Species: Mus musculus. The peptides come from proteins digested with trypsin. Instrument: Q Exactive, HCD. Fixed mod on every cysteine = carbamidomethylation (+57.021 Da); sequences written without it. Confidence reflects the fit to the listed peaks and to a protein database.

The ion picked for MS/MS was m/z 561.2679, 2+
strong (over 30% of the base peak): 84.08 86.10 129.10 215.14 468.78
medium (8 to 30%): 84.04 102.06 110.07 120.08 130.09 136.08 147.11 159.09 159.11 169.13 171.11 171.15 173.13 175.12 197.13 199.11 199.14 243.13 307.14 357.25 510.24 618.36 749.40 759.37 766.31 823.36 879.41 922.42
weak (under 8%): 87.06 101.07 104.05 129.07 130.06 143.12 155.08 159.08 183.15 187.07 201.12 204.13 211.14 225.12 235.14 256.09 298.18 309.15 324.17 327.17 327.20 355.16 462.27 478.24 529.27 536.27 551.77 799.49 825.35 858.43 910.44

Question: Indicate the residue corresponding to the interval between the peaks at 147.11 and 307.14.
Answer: Spacing 160.03 -> cysteine (C) with carbamidomethylation, residue mass 160.03.

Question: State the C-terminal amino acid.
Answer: That is lysine (K).

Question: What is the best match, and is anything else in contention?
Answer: EIIGECICK - firm

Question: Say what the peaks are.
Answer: [(147.11, "y1"), (307.14, "y2"), (879.41, "y7"), (243.13, "b2"), (129.10, "y1-18"), (130.09, "y1-17"), (225.12, "b2-18"), (102.06, "a1"), (215.14, "a2"), (84.04, "imm. E-18"), (84.08, "imm. K-17"), (86.10, "imm. L/I")]

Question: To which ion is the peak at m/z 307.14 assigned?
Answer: That peak, m/z 307.14, is y2: the last 2 residues (CK), charge 1+.

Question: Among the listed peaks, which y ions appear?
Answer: y1, y2 and y7.